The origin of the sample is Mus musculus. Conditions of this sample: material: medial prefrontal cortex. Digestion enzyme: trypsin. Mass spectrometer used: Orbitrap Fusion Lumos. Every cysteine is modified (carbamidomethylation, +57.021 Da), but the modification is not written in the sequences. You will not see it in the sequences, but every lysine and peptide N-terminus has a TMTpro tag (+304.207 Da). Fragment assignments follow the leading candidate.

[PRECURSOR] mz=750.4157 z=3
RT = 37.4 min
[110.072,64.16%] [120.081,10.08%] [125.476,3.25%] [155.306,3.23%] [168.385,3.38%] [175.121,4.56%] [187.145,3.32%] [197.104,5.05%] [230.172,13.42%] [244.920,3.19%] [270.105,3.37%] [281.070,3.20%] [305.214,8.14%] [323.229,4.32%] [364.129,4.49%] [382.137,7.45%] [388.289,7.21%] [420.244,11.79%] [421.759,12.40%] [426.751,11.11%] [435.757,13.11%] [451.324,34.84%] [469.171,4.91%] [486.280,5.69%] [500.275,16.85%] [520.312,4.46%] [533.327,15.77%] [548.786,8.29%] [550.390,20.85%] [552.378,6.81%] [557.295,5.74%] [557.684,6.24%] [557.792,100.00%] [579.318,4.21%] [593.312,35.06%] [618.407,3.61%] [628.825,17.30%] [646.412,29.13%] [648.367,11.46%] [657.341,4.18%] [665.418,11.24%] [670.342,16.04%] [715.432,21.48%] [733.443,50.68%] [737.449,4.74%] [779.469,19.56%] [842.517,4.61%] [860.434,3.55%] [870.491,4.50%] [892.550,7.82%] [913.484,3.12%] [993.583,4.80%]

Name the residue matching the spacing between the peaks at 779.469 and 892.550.
The gap equals 113.081 and corresponds to leucine or isoleucine (L/I), which has a residue mass of 113.084.

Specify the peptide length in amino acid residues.
15 amino acid residues.

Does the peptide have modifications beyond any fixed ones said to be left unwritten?
No modification to report.

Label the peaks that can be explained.
| m/z | ion |
|---|---|
| 451.324 | y1 |
| 550.390 | y2 |
| 665.418 | y3 |
| 779.469 | y4 |
| 892.550 | y5 |
| 993.583 | y6 |
| 420.244 | b1 |
| 533.327 | b2 |
| 646.412 | b3 |
| 733.443 | b4 |
| 870.491 | b5 |
| 435.757 | b5²⁺ |
| 500.275 | b6²⁺ |
| 557.792 | b7²⁺ |
| 593.312 | b8²⁺ |
| 628.825 | b9²⁺ |
| 715.432 | b4-H2O |
| 426.751 | b5-H2O²⁺ |
| 548.786 | b7-H2O²⁺ |
| 670.342 | b10-H2O²⁺ |
| 618.407 | a3 |
| 364.129 | int(HED-H2O) |
| 382.137 | int(HED) |
| 469.171 | int(SHED) |
| 110.072 | immonium H |
| 305.214 | whole tag |

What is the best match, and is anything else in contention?
DLLSHEDAATLNDVK, 0.99

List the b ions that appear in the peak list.
b1, b2, b3, b4, b5, b6, b7, b8 and b9.